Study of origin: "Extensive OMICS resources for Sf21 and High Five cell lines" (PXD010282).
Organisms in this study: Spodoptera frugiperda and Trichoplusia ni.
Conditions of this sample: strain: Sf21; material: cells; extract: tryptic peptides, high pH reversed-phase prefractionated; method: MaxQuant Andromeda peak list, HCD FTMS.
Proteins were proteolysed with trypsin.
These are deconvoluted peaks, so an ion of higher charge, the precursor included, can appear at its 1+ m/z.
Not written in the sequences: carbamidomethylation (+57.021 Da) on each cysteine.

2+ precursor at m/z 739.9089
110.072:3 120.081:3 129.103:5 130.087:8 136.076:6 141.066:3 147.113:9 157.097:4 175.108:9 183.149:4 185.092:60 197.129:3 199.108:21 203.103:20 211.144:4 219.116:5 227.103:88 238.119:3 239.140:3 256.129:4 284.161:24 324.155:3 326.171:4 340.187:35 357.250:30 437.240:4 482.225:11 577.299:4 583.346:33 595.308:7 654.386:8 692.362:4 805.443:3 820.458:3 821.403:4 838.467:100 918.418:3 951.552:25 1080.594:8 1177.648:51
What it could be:
  TTVPELPSAPEPLK (confidence 0.99)
Modifications: none
Molecular formula: C67H111N15O22
Calculated mass: 1477.8028 Da
Mass error: +0.3 ppm
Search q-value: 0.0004
Stretches of unproven order: P7-S8, P10-E11, P12-L13
Fragment assignments:
110.072 3 n/a
120.081 3 n/a
129.103 5 y1-H2O
130.087 8 y1-NH3
136.076 6 n/a
141.066 3 n/a
147.113 9 y1
157.097 4 n/a
175.108 9 a2
183.149 4 int. LP-CO
185.092 60 b2-H2O
197.129 3 int. VP
199.108 21 int. PE-CO
203.103 20 b2
211.144 4 int. LP
219.116 5 n/a
227.103 88 int. PE
238.119 3 int. PSA-H2O
239.140 3 n/a
256.129 4 int. PSA
284.161 24 b3-H2O
324.155 3 int. PEP
326.171 4 int. VPE
340.187 35 int. PEL
357.250 30 y3
437.240 4 int. PELP
482.225 11 int. PSAPE
577.299 4 n/a
583.346 33 y5
595.308 7 int. PELPSA
654.386 8 y6
692.362 4 n/a
805.443 3 n/a
820.458 3 y8-H2O
821.403 4 n/a
838.467 100 y8
918.418 3 n/a
951.552 25 y9
1080.594 8 y10
1177.648 51 y11